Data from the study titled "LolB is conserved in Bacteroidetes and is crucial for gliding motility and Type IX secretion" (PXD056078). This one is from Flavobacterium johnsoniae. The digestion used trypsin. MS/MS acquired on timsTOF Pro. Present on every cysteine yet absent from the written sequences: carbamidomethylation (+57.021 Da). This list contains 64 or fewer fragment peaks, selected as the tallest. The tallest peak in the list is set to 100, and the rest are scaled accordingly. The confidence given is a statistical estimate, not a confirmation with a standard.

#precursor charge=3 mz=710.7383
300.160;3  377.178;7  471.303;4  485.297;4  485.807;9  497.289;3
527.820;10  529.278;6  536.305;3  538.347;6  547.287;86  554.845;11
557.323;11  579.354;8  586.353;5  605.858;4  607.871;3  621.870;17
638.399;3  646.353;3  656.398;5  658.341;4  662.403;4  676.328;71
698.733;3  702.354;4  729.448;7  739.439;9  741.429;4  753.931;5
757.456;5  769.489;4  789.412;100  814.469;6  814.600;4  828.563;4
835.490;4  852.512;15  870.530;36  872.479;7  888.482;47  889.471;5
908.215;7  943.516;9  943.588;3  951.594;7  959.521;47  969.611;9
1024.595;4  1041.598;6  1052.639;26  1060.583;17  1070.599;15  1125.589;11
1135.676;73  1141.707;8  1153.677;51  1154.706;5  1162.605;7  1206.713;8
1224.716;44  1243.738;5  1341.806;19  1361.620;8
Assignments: y3 +SDR (377.178); y5 +GL (547.287); y6 +E (676.328); y7 +I (789.412); y8 +V (888.482); y9 +A (959.521); y10 +T (1060.583); b5 (557.323); b7 +LS (757.456); b8 +L (870.530); b9 +V (969.611); b9^2 (485.297); b11^2 +TT (586.353); b12^2 +A (621.870); b13 +V (1341.806); y5-H2O (529.278); b7-H2O (739.439); b8-H2O (852.512); b9-H2O (951.594); b10-H2O (1052.639); b11-H2O (1153.677); b12-H2O (1224.716); b13-H2O^2 (662.403); a7 (729.448)
Proposed sequence: SIDKILSLVTTAVIEGLSDR
ID confidence: 99%
Mods: none | Molecular formula: C93H164N24O32 | Calculated mass: 2129.1943 Da | Precursor mass error: -0.6 ppm | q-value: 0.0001 | Organism: Flavobacterium johnsoniae | Residues whose order the peaks leave open: S1-I5, L6-S7, G16-L17, S18-R20